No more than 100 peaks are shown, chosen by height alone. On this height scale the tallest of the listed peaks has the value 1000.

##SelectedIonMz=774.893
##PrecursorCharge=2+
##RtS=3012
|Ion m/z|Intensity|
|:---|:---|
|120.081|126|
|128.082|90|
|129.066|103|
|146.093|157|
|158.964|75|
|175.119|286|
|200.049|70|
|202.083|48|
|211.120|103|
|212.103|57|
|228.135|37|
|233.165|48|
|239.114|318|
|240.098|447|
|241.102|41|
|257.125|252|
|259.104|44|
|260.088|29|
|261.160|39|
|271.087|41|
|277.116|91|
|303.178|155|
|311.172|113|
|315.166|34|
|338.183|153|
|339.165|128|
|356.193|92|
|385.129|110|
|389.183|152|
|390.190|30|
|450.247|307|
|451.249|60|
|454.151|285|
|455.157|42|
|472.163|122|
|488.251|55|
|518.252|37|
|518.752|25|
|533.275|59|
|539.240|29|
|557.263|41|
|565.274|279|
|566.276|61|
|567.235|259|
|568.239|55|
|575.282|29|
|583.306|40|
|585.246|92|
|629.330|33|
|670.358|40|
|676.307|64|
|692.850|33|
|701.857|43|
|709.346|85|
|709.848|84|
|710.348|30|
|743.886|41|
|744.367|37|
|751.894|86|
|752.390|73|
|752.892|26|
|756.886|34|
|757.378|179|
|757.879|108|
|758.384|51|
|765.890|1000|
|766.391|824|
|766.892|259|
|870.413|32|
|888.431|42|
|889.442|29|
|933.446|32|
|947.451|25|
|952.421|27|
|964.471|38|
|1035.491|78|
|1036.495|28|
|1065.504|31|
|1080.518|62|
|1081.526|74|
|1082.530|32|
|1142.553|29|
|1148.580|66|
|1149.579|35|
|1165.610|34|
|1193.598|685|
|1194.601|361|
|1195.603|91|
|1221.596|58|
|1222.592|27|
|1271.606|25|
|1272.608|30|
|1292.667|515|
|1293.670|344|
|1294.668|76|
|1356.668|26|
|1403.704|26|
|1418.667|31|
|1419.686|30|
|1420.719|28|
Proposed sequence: QQVKIFEE(-h2o)DFQR [likely] or QQVKIFE(-h2o)EDFQR [unlikely]
Same sequence; the site is what is uncertain.
Protein: TNFAIP3-interacting protein 1 (TNIP1, Q15025) | Position in protein: 464-475 | Taxon: Homo sapiens
Ion assignments (best match): 175.119 [y1], 303.178 [y2], 450.247 [y3], 565.274 [y4], 676.307 [y5], 952.421 [y7], 1065.504 [y8], 1193.598 [y9], 1292.667 [y10], 1420.719 [y11], 257.125 [b2], 356.193 [b3], 1403.704 [y11-NH3], 701.857 [y11-H2O²⁺], 239.114 [b2-H2O], 240.098 [b2-NH3], 338.183 [b3-H2O], 339.165 [b3-NH3], 1081.526 [b9-H2O], 1356.668 [b11-H2O], 765.890 [prec-H2O²⁺], 228.135 [int(QV)], 233.165 [int(IF-CO)], 261.160 [int(IF)], 277.116 [int(FE)], 120.081 [imm F], 241.102 [b2-NH3 13C], 451.249 [y3 13C], 566.276 [y4 13C], 766.391 [prec-H2O²⁺ 13C], 766.892 [prec-H2O²⁺ 13C2], 1082.530 [b9-H2O 13C], 1194.601 [y9 13C], 1195.603 [y9 13C2], 1293.670 [y10 13C], 1294.668 [y10 13C2]

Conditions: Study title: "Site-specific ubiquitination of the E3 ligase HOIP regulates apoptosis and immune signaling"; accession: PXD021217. This sample is of Homo sapiens origin. Sample conditions: strain: HEK293T; material: cells; extract: GST-linear TUBE pulldown, in-gel tryptic digest. Digestion: trypsin. Acquisition: HCD on Q Exactive.